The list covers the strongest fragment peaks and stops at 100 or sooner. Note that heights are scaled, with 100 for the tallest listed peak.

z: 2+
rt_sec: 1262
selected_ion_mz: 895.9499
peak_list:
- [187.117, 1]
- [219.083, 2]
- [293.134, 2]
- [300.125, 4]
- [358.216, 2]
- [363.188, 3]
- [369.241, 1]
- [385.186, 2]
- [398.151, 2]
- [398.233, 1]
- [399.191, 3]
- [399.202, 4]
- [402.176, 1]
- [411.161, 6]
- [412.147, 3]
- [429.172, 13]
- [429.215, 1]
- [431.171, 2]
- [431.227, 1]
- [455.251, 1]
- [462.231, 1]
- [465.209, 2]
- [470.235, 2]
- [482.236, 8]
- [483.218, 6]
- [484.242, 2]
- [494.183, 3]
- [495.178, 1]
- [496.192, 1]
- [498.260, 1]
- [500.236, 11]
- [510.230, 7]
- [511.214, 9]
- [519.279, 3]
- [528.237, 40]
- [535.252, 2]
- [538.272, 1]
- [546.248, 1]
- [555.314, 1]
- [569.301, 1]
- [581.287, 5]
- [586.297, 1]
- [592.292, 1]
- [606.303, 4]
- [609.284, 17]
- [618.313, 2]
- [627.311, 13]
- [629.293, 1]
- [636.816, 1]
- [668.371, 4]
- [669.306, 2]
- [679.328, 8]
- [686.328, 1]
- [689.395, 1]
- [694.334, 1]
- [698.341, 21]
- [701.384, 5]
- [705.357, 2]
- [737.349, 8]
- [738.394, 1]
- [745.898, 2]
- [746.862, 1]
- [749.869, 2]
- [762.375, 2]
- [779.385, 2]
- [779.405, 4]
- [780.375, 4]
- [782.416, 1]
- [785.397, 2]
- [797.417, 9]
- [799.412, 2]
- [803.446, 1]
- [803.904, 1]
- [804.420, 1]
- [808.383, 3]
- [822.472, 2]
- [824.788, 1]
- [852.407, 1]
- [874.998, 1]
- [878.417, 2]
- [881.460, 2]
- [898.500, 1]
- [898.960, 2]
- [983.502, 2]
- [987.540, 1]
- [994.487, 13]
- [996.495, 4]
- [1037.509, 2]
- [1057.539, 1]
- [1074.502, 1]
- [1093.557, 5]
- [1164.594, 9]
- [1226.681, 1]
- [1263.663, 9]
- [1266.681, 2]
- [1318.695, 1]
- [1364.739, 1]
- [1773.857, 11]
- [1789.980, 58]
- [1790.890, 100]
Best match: EGNQVVAVVSAMSGVTDK
Confidence in the match: 99%
Alternatives: none
Modified residues: none
Formula: C74H127N21O28S
Error: -1.5 ppm
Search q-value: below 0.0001
Source protein: Aspartokinase (Amuc_1965, B2UNR2)
Protein's organism: Akkermansia muciniphila
Observed mass: 1789.885 Da
Stretches of unproven order: E1-N3, V9-S10, G14-V15, T16-K18
Ion assignments: y3 = 363.188 | y5 = 519.279 | y6 = 606.303 | y7 = 737.349 | y8 = 808.383 | y10 = 994.487 | y11 = 1093.557 | y12 = 1164.594 | y13 = 1263.663 | y15^2 = 745.898 | b4 = 429.172 | b5 = 528.237 | b6 = 627.311 | b7 = 698.341 | b8 = 797.417 | b10 = 983.502 | y11-H2O^2 = 538.272 | b4-H2O = 411.161 | b4-NH3 = 412.147 | b5-H2O = 510.230 | b5-NH3 = 511.214 | b8-H2O = 779.405 | parent = 1790.890

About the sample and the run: The origin of the sample is Akkermansia muciniphila ATCC BAA-835. Protein digestion was performed with trypsin. The instrument in this experiment was timsTOF Pro.